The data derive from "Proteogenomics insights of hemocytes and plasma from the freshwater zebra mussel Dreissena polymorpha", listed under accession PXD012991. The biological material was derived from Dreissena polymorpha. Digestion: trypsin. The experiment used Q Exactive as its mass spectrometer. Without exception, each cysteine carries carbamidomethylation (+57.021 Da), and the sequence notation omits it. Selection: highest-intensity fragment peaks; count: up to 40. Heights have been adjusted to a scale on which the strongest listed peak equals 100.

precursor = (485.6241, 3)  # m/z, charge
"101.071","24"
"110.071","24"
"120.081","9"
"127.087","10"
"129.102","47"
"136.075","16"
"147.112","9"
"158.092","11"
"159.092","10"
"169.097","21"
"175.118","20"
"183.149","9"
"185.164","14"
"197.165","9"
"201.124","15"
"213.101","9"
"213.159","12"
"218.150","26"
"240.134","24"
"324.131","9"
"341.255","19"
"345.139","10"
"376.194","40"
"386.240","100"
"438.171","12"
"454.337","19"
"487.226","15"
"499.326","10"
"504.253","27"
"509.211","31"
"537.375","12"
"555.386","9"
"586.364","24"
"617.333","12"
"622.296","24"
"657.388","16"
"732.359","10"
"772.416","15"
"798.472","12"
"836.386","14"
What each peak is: 147.112 y1 | 218.150 y2 | 386.240 y4 | 499.326 y5 | 586.364 y6 | 657.388 y7 | 772.416 y8 | 341.255 b3 | 454.337 b4 | 555.386 b5 | 798.472 b7 | 129.102 y1-H2O | 201.124 y2-NH3 | 537.375 b5-H2O | 240.134 internal PAA | 345.139 internal TQD | 101.071 immonium Q
ID: KIVLTQDASLPAAK - high
Modified residues: none | Molecular formula: C65H115N17O20 | Monoisotopic mass: 1453.8504 Da | Mass error: +0.0 ppm
Probable co-eluting peptide: DAHNALVDIQSGGR [z=3] - 175.118 y1 | 324.131 b3 | 376.194 y4 | 438.171 b4 | 504.253 y5 | 509.211 b5 | 617.333 y6 | 622.296 b6 | 732.359 y7 | 836.386 b8